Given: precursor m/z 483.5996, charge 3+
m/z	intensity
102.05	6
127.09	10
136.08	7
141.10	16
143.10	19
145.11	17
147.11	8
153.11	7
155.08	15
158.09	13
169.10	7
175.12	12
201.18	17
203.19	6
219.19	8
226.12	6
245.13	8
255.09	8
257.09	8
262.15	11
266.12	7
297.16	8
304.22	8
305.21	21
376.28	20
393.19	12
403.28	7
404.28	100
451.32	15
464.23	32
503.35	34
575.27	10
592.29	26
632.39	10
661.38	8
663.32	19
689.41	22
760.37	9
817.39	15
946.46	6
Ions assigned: b1 at 404.28 | b2 at 503.35 | y4 at 464.23 | y5 at 592.29 | b4 at 689.41 | cleaved tag at 305.21 | a1 at 376.28 | y6 at 663.32 | y8 at 817.39 | internal-GP at 155.08 | y3 at 393.19 | y1 at 175.12 | y2 at 262.15 | internal-GP-CO at 127.09 | b3 at 632.39 | y5-NH3 at 575.27 | y7 at 760.37 | y2-NH3 at 245.13 | internal-PAQ at 297.16 | internal-PA at 169.10 | imm(E) at 102.05 | internal-GPA at 226.12 | y9 at 946.46
Best candidate: [iTRAQ8plex]-VVEGPAQAMSR
Conf.: almost certain
Mods: an iTRAQ 8-plex tag on the N-terminus
Elemental formula: C54[13C]7H105N18[15N]O19S
Calculated monoisotopic mass: 1447.7760 Da
Share of listed intensity explained: 70%
Measured neutral mass: 1447.777 Da

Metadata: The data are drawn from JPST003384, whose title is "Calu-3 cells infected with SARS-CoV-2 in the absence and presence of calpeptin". Organism of origin: Homo sapiens. The sample: strain: Calu-3; material: cells. The digestion used trypsin. Measured on TripleTOF 5600.